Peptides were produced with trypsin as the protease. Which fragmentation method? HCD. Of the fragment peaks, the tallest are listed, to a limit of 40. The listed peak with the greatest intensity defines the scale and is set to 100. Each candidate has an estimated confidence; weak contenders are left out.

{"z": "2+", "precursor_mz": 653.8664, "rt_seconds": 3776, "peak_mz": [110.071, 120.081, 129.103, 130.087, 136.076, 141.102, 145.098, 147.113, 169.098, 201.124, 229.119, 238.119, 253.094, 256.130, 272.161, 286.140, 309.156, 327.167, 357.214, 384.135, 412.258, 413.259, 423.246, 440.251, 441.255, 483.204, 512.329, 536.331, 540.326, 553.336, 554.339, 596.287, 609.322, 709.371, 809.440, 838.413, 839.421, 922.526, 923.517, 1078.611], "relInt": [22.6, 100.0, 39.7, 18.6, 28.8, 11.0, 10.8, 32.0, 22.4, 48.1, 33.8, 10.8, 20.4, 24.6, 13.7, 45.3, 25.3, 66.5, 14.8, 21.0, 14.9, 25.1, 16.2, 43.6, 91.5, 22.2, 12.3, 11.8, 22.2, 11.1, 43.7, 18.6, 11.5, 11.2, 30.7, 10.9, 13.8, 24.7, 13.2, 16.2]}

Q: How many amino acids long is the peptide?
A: 12 residues long.

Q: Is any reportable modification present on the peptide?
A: No, none to report.

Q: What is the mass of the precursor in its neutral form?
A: 1305.718 Da [(m/z − 1.00728) × 2].

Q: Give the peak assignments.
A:
147.113  y1 +K
609.322  y5
809.440  y7 +SL
922.526  y8 +I
1078.611  y10 +GV
229.119  b2 +VE
286.140  b3 +G
129.103  y1-H2O
130.087  y1-NH3
201.124  a2
357.214  internal-GVIS
120.081  imm F

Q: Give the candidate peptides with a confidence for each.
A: VEGVISLSDIFK - secure
Apparently also in the isolation window: DHMVLLEFVTAAGITHGM[Oxidation]DELYK [z=4] - b2 253.094, b3 384.135, b4 483.204, b5 596.287, b6 709.371, b7 838.413